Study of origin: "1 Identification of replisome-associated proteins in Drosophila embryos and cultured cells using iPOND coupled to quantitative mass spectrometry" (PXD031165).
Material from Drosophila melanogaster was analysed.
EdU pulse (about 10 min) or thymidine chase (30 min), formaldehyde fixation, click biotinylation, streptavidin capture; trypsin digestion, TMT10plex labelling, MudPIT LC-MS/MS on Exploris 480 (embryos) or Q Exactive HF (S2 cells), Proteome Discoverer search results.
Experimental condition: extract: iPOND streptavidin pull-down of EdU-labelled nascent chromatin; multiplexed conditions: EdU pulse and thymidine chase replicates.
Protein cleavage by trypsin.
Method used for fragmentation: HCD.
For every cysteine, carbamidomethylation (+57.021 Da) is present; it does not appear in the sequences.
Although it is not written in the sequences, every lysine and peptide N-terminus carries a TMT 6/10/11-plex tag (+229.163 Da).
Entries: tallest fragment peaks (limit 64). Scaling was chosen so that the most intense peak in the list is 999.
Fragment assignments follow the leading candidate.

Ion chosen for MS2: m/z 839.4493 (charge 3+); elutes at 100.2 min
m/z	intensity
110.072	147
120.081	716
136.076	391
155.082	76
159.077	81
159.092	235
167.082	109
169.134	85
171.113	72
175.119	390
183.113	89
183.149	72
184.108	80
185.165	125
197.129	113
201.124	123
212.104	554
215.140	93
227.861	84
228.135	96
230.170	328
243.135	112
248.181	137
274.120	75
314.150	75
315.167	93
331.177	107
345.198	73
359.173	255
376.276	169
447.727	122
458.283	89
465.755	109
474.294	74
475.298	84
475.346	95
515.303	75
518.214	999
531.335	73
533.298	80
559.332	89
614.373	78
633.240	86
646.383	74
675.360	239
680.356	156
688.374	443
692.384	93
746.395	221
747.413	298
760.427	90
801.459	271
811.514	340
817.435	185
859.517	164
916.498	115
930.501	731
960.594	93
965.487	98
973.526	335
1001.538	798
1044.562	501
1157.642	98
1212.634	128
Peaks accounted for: 120.081 (imm(F)), 159.077 (internal-AS), 159.092 (imm(W)), 171.113 (internal-VA), 175.119 (y1), 184.108 (internal-PN-CO), 197.129 (internal-IT-H2O), 212.104 (internal-PN), 215.140 (internal-IT), 228.135 (internal-AGV), 230.170 (whole tag), 243.135 (internal-EL), 274.120 (internal-SW), 315.167 (internal-GVAS), 345.198 (b1), 359.173 (internal-PNF), 458.283 (b2), 531.335 (a3), 559.332 (b3), 675.360 (y6), 688.374 (b4), 746.395 (y7), 801.459 (b5), 817.435 (y8), 916.498 (y9), 930.501 (b6), 973.526 (y10), 1001.538 (b7), 1044.562 (y11), 1157.642 (y12), 1212.634 (b9)
Best match: DITELEAPNFIAGVAAGVASWR
Certainty: high
Other possibilities: nothing close
PTMs: only the fixed ones | Formula: C111[13C]4H179N28[15N]O34 | Theoretical neutral mass: 2515.3274 Da | Mass error: -0.5 ppm | Share of listed intensity explained: 61% | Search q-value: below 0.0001 | Protein match: Proteasome assembly chaperone 1 (PSMG1, Q9VNI4) | Position in protein: 160-181 | Protein's organism: Drosophila melanogaster | Stretches of unproven order: P8-N9, G17-W21